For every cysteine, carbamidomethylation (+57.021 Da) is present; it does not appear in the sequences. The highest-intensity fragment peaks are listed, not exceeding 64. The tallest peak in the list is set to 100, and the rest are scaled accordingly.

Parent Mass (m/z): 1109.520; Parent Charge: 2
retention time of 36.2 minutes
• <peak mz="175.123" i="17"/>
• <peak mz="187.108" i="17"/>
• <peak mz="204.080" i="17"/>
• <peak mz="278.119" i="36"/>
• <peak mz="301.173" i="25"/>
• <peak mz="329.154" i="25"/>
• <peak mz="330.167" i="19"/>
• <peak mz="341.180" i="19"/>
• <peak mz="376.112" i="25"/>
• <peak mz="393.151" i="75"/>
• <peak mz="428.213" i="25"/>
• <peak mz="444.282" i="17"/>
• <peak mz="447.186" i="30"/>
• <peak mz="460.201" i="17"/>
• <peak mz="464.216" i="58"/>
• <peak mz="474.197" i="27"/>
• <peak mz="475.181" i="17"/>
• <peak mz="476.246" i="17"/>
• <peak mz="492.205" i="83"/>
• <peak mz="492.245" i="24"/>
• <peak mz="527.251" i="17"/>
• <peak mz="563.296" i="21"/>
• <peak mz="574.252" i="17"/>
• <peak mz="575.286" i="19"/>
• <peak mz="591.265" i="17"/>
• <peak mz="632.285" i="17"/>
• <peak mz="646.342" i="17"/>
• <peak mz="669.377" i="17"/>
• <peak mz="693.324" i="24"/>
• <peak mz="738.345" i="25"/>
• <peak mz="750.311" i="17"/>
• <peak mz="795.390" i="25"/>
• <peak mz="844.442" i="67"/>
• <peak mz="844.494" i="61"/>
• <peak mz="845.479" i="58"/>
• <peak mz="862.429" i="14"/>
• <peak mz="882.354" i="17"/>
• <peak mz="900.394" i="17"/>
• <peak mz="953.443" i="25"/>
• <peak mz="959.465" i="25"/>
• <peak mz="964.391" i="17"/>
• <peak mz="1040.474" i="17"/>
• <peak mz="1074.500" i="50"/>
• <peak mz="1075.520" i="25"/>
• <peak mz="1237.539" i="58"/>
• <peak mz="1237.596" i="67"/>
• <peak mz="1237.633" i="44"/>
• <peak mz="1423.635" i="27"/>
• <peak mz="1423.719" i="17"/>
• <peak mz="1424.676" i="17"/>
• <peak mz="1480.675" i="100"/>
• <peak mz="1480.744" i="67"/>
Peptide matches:
1. YNDVVFGWYDDPTAMAVVR	0.60
Neutral mass: 2217.025 Da
Peak identities:
278.119	b2
376.112	b3-NH3
428.213	NDVV internal
464.216	a4
474.197	b4-H2O
475.181	b4-NH3
492.205	b4
574.252	b5-NH3
738.345	b6
1237.596	y11
1480.675	y13

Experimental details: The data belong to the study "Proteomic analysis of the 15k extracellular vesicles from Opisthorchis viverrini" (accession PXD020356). Species of origin: Opisthorchis viverrini. The study characterises the proteome of the larger extracellular vesicles (microvesicles pelleting at 15,000 g) released by the liver fluke Opisthorchis viverrini. Vesicles were split into surface-exposed peptides, luminal cargo and membrane-associated proteins, and each fraction was analysed by LC-MS/MS. The sample: material: extracellular vesicles pelleting at 15,000 g (microvesicles); extract: EV cargo (luminal) proteins. Enzyme used for proteolysis: trypsin. Recorded on TripleTOF 6600.